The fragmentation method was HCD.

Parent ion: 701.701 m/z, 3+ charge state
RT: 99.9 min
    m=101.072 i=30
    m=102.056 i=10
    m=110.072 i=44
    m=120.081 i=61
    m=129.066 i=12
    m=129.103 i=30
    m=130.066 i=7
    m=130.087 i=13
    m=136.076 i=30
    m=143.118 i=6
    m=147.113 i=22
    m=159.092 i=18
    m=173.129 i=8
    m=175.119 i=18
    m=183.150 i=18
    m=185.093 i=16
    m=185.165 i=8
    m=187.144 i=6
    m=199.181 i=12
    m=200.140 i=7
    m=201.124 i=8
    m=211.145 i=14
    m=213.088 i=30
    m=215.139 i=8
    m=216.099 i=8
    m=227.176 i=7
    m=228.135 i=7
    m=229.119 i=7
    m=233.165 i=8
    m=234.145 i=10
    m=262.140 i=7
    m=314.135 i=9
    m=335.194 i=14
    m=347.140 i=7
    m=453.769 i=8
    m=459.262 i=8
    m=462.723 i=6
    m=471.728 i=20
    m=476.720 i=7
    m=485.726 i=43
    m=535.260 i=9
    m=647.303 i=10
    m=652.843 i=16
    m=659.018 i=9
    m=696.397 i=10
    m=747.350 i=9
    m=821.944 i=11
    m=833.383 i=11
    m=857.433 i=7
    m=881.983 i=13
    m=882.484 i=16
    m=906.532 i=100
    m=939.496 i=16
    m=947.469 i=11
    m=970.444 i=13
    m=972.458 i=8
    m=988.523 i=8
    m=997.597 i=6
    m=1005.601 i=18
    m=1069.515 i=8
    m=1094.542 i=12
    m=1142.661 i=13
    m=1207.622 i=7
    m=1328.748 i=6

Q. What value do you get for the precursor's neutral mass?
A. 2102.081 Da, obtained as 3 × (m/z − 1.00728).

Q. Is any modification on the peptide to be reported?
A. Modifications to report: none.

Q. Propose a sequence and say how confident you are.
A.
- GAPDTGYLWHVPLTFITSK | 99%

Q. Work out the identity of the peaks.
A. y1 147.11, y2 234.15, y3 335.19, y6 696.40, y8 906.53, y8²⁺ 453.77, y9 1005.60, y10 1142.66, y11 1328.75, y15²⁺ 881.98, y16²⁺ 939.50, y17³⁺ 659.02, b2 129.07, y1-H2O 129.10, y1-NH3 130.09, a2 101.07, internal PL-CO 183.15, internal PD-CO 185.09, internal LT-CO 187.14, internal PL 211.15, internal PD 213.09, internal LT 215.14, internal PDT 314.14, internal PLTF 459.26, internal PDTGYL 647.30, imm(H) 110.07, imm(F) 120.08, imm(Y) 136.08, y15²⁺ iso1 882.48